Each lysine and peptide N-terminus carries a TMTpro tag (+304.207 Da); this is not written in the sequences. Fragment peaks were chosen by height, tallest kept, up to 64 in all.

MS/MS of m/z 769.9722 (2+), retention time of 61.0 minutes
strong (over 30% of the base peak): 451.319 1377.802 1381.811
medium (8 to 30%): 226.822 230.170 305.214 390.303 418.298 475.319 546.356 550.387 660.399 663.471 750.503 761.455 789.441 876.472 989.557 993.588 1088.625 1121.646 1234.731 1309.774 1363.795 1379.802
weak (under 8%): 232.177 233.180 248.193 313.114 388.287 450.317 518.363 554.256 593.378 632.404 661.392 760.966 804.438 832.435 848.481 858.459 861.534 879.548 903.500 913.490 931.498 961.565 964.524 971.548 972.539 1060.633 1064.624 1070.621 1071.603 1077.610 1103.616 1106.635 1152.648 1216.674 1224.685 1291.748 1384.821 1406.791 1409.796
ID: LGANESLVK (confidence 0.99)
PTMs: only the fixed ones
Formula: C56[13C]14H121N13[15N]4O20
Theoretical neutral mass: 1537.9325 Da
Precursor error: -1.7 ppm
Bonds covered: 8 of 8
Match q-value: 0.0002
Observed mass: 1537.930 Da
Identified fragments: 451.319 is y1 +K, 550.387 is y2 +V, 663.471 is y3 +L, 750.503 is y4 +S, 879.548 is y5 +E, 993.588 is y6 +N, 1064.624 is y7 +A, 1121.646 is y8 +G, 418.298 is b1 +L, 475.319 is b2 +G, 546.356 is b3 +A, 660.399 is b4 +N, 789.441 is b5 +E, 876.472 is b6 +S, 989.557 is b7 +L, 1088.625 is b8 +V, 861.534 is y5-H2O, 858.459 is b6-H2O, 971.548 is b7-H2O, 972.539 is b7-NH3, 1070.621 is b8-H2O, 1071.603 is b8-NH3, 390.303 is a1, 518.363 is a3, 632.404 is a4, 848.481 is a6, 961.565 is a7, 1060.633 is a8, 760.966 is prec-H2O²⁺, 761.455 is prec-NH3²⁺, 305.214 is intact tag

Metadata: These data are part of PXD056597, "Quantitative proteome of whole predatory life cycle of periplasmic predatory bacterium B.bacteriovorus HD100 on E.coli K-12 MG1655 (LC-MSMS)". Sample source (organism): Bdellovibrio bacteriovorus HD100. The sample: strain: HD100 and K-12 MG1655; material: cell pellet; genotype: wild type; medium: Ca/HEPES buffer. enzyme=trypsin. Run on Orbitrap Fusion Lumos.